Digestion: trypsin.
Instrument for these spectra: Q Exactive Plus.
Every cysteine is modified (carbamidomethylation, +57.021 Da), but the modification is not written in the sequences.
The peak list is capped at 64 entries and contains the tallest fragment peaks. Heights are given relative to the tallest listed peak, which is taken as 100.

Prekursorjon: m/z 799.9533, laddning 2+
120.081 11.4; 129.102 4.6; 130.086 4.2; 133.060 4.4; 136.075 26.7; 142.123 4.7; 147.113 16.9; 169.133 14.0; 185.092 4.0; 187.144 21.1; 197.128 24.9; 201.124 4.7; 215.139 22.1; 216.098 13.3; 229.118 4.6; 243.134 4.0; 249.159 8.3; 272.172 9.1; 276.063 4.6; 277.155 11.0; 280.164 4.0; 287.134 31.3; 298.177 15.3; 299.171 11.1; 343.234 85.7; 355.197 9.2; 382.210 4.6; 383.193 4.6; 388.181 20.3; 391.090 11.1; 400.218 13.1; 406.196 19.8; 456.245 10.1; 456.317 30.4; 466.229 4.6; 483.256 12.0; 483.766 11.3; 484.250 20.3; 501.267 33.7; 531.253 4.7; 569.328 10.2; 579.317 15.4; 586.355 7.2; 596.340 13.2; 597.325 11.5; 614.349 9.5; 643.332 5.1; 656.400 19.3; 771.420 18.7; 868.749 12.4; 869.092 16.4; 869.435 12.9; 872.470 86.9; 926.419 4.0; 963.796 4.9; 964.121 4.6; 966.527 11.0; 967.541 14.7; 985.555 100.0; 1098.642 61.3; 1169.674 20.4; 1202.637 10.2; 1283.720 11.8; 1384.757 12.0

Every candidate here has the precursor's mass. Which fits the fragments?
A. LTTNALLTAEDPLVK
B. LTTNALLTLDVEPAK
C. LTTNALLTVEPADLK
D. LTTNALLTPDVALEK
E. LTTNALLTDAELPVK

E, i.e. LTTNALLTDAELPVK.

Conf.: almost certain, 99%
Assigned peaks: 147.113 y1; 343.234 y3; 456.317 y4; 656.400 y6; 771.420 y7; 872.470 y8; 985.555 y9; 1098.642 y10; 1169.674 y11; 1283.720 y12; 1384.757 y13; 215.139 b2; 501.267 b5; 614.349 b6; 129.102 y1-H2O; 130.086 y1-NH3; 967.541 y9-H2O; 197.128 b2-H2O; 298.177 b3-H2O; 483.256 b5-H2O; 596.340 b6-H2O; 597.325 b6-NH3; 187.144 a2; 586.355 a6; 216.098 int. TN; 243.134 int. EL; 287.134 int. TNA; 299.171 int. NAL; 388.181 int. TTNA; 400.218 int. TNAL